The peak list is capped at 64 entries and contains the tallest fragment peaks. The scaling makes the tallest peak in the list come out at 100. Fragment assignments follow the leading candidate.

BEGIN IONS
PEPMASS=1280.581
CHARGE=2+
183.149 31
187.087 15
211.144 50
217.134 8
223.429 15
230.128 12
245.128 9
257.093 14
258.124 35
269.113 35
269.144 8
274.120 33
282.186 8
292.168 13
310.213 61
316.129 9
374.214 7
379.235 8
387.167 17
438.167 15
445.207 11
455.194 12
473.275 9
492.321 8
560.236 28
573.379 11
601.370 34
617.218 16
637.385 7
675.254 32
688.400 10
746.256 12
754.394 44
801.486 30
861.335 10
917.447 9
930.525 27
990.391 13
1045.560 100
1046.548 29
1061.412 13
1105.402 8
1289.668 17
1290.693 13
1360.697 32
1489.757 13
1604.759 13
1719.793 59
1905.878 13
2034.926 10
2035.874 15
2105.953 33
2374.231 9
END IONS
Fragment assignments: {"269.113": "y2", "455.194": "y3", "292.168": "b2", "601.370": "b5", "688.400": "b6", "801.486": "b7", "930.525": "b8", "1045.560": "b9", "1289.668": "b11", "1360.697": "b12", "1489.757": "b13", "1604.759": "b14", "1719.793": "b15", "1905.878": "b16", "2034.926": "b17", "2105.953": "b18", "183.149": "internal-PI-28", "211.144": "internal-PI", "217.134": "internal-PF-28", "230.128": "internal-AW-28", "245.128": "internal-PF", "258.124": "internal-AW", "310.213": "internal-PIV", "316.129": "internal-WE", "387.167": "internal-WEA", "445.207": "internal-PFAE", "473.275": "internal-YPIV", "560.236": "internal-PFAED"}
Match: KYPIVSIEDPFAEDDWEAWSY
How sure: almost certain
Alternative assignments: none
Modifications: none
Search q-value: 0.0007
Protein: Enolase (BJF96_g7533, A0A2J8FR21)
Position in protein: 290-310
Termini: one end was not made by the enzyme
Order taken from the database: K1-Y2, P3-V5, P10-F11, S20-Y21

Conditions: organism=Verticillium dahliae JR2. The sample: strain: JR2; material: mycelium; medium: potato dextrose medium; time: 72 h growth; extract: GFP-Trap affinity pull-down. The proteins underwent trypsin digestion. The instrument was Q Exactive HF. The peak lists were processed by MaxQuant, which moves fragments of known charge to their 1+ m/z.